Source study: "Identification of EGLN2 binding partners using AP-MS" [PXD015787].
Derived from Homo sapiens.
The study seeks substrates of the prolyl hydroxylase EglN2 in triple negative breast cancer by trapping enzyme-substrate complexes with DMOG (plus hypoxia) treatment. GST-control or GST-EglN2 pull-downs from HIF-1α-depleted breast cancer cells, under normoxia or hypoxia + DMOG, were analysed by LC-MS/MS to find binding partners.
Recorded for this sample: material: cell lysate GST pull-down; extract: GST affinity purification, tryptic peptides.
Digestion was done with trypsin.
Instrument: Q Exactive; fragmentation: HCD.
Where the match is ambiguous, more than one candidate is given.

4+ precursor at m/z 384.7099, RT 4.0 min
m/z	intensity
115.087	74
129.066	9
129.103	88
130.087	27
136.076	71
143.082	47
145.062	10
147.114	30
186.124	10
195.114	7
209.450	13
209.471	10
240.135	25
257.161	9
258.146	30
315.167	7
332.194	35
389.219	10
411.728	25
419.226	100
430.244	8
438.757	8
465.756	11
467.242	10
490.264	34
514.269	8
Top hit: [+57.0215]-AAAKDKYQLASGQK, very low; or AAAK[+57.0215]DKYQLASGQK, very low; or AAAKDK[+57.0215]YQLASGQK, very low; or AAAKD[+57.0215]KYQLASGQK, very low
These differ only in where the modification sits.
Neutral mass: 1534.810 Da
Labelled peaks (first sequence):
147.114  y1+
332.194  y3+
419.226  y4+
490.264  y5+
129.066  b1+
514.269  b5+
467.242  b8++
129.103  y1-H2O+
130.087  y1-NH3+
257.161  y2-H2O+
258.146  y2-NH3+
315.167  y3-NH3+
115.087  internal AA-CO
143.082  internal AA
145.062  internal SG
136.076  imm Y